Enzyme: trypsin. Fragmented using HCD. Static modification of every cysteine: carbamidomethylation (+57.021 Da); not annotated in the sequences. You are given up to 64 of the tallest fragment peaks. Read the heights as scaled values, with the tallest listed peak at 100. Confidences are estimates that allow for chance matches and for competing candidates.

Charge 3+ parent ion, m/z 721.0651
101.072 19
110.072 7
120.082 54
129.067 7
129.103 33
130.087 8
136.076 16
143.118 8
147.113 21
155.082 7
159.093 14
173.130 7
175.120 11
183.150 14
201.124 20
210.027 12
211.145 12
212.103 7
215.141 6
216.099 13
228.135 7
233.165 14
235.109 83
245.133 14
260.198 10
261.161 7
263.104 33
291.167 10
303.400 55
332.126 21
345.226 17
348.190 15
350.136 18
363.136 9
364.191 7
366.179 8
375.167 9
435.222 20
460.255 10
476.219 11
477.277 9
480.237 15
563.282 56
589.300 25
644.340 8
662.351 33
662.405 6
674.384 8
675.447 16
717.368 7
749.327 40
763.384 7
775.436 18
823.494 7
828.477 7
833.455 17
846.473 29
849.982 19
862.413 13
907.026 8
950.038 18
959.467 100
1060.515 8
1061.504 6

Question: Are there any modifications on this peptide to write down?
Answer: Modifications to report: none.

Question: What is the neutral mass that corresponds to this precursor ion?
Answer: It is 2160.173 Da, since (m/z − 1.00728) × 3 gives that value.

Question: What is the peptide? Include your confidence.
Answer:
- DFSLTLRPGQTVALVGASGSGK (prob. 0.99)

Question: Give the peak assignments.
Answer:
147.11 y1
291.17 y3
348.19 y4
435.22 y5
563.28 y7
662.35 y8
775.44 y9
846.47 y10
849.98 y18 2+
950.04 y20 2+
263.10 b2
350.14 b3
833.46 b7
129.10 y1-H2O
130.09 y1-NH3
644.34 y8-H2O
332.13 b3-H2O
235.11 a2
129.07 internal-GA
155.08 internal-PG
173.13 internal-SL-CO
201.12 internal-SL
215.14 internal-LT
216.10 internal-GAS
228.14 internal-VGA
101.07 immonium Q
120.08 immonium F